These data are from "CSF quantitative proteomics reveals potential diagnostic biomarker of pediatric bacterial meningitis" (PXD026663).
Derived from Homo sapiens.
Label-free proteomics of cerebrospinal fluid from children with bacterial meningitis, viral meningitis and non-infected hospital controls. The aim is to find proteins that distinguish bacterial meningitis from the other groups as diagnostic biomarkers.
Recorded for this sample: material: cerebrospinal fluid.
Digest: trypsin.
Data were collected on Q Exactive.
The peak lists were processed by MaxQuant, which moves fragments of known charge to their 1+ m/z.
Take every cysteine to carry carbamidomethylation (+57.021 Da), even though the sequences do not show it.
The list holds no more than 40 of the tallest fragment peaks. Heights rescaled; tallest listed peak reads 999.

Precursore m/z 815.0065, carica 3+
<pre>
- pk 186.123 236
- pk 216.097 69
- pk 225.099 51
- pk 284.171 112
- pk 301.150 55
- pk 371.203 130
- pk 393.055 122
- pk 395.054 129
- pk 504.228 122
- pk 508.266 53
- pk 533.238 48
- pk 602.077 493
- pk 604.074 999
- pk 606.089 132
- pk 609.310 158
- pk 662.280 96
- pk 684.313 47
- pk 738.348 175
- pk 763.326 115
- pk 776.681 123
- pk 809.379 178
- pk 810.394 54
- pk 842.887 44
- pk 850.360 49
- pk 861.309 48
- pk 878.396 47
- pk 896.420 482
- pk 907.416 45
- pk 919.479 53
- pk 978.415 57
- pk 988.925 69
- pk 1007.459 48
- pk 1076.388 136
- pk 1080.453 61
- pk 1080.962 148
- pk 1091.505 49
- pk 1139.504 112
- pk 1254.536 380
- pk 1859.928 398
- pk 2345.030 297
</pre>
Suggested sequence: GKDS(ph)YETSQLDDQSAETHSHK [0.90]
Calculated monoisotopic mass: 2441.9973 Da
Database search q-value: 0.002
Protein: Osteopontin (SPP1, P10451)
Position in protein: 221-241
Organism: Homo sapiens
Neutral mass: 2441.998 Da
Annotated peaks:
* 284.171 = y2
* 371.203 = y3
* 508.266 = y4
* 609.310 = y5
* 738.348 = y6
* 809.379 = y7
* 896.420 = y8
* 1139.504 = y10
* 1254.536 = y11
* 684.313 = y12 2+
* 186.123 = b2
* 301.150 = b3
* 861.309 = b7
* 1076.388 = b9
* 1007.459 = y9-NH3
* 504.228 = y9-NH3 2+
* 1080.453 = y19-H3PO4 2+
* 533.238 = b5-H3PO4
* 662.280 = b6-H3PO4
* 763.326 = b7-H3PO4
* 850.360 = b8-H3PO4
* 978.415 = b9-H3PO4
* 1091.505 = b10-H3PO4
* 216.097 = internal-SQ
* 225.099 = internal-HS
* 1080.962 = y19-H3PO4 2+ 13C